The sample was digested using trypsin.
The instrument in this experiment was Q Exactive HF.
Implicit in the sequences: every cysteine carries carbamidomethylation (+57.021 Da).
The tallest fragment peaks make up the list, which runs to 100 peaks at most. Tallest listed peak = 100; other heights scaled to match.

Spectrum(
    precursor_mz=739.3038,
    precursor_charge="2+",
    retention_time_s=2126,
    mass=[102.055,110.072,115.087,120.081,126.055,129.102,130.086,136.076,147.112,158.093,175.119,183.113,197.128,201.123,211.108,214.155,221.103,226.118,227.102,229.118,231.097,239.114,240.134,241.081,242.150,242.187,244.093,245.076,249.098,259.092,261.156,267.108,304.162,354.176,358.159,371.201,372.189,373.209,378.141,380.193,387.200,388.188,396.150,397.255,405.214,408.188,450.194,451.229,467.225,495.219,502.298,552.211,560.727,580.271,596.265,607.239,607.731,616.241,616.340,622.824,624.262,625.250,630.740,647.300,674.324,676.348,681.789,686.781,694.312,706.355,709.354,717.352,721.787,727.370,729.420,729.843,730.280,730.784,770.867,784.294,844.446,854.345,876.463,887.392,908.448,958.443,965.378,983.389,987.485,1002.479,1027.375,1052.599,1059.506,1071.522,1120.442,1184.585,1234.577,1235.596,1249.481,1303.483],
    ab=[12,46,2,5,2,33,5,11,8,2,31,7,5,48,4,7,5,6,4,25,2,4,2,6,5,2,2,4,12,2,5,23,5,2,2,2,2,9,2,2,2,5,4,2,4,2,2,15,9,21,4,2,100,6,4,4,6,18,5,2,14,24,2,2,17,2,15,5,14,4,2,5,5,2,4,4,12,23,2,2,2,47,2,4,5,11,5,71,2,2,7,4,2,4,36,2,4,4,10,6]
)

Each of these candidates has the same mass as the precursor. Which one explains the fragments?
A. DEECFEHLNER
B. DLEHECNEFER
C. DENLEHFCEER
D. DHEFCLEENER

B = DLEHECNEFER.

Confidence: confident
Fragment assignments: 102.06 = E immonium, 110.07 = H immonium, 120.08 = F immonium, 158.09 = y1-NH3, 175.12 = y1, 201.12 = a2, 211.11 = b2-H2O, 229.12 = b2, 239.11 = internal-EH-CO, 244.09 = internal-NE, 249.10 = internal-EH-H2O, 267.11 = internal-EH, 304.16 = y2, 358.16 = b3, 378.14 = internal-EHE-H2O, 380.19 = internal-LEH, 396.15 = internal-EHE, 451.23 = y3, 467.23 = a4, 495.22 = b4, 552.21 = y8-NH3++, 560.73 = y8++, 580.27 = y4, 596.27 = a5, 616.24 = y9-H2O++, 624.26 = b5, 625.25 = y9++, 681.79 = y10++, 694.31 = y5, 730.78 = p-NH3++, 784.29 = b6, 854.35 = y6, 965.38 = y7-H2O, 983.39 = y7, 1027.38 = b8, 1120.44 = y8, 1249.48 = y9, 1303.48 = b10
Probably co-isolated: EVDEQM[Oxidation]LNIQNK, charge 2, m/z 738.85; its peaks: 147.11 = y1, 261.16 = y2, 502.30 = y4, 616.34 = y5, 729.42 = y6, 876.46 = y7